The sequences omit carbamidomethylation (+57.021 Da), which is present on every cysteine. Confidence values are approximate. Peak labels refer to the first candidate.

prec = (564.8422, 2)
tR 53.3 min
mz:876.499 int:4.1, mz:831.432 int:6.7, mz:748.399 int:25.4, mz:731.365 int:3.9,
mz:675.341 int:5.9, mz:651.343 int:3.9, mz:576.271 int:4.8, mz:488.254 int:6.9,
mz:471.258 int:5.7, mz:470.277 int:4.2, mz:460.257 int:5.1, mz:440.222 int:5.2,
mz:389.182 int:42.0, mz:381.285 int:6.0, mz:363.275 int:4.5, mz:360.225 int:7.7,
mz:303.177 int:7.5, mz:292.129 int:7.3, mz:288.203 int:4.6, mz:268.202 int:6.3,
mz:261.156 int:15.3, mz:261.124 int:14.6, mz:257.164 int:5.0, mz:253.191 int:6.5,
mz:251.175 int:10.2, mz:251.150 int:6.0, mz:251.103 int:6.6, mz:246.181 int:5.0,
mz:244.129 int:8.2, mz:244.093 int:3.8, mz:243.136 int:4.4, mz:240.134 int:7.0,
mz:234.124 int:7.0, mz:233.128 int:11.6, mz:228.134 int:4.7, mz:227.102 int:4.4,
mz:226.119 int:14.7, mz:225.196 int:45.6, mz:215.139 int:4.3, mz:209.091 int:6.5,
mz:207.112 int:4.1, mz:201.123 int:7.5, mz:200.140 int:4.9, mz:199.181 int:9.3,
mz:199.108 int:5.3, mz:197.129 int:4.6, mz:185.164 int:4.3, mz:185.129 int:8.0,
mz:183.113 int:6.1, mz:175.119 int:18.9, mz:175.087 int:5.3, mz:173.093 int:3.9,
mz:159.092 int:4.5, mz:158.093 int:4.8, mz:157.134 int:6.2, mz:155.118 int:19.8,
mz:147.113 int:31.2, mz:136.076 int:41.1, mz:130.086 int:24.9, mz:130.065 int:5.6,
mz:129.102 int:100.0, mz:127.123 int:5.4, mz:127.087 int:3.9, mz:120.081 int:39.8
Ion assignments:
m/z 129.102: y1-H2O
m/z 130.086: y1-NH3
m/z 136.076: Y immonium
m/z 147.113: y1
m/z 225.196: a2
m/z 244.129: y2-NH3
m/z 253.191: b2
m/z 261.156: y2
m/z 360.225: y3
m/z 363.275: b3-H2O
m/z 381.285: b3
m/z 389.182: int(PYQ)
m/z 471.258: y4-NH3
m/z 488.254: int(PYQV)
m/z 651.343: y5
m/z 731.365: y6-NH3
m/z 748.399: y6
m/z 876.499: y7
ID: (+26.02)-LLKPYQVNK (highly likely)
Mods: an acetaldehyde adduct on the N-terminus; Monoisotopic mass: 1127.6703 Da; Precursor mass error: -0.4 ppm; Explained intensity: 53%; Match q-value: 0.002; Protein match: Ornithine carbamoyltransferase, catabolic (arcB, Q73P70); Location: 257-265; Order not fixed by the main ion series: L1-L2, Y5-Q6

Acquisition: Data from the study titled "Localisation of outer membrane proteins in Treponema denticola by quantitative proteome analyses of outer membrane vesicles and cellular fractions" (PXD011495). Sample origin: Treponema denticola ATCC 35405. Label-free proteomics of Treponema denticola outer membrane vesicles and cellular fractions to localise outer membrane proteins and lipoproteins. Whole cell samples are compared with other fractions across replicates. Conditions of this sample: strain: ATCC 35405. enzyme=trypsin. How were the spectra acquired? On Q Exactive, using HCD.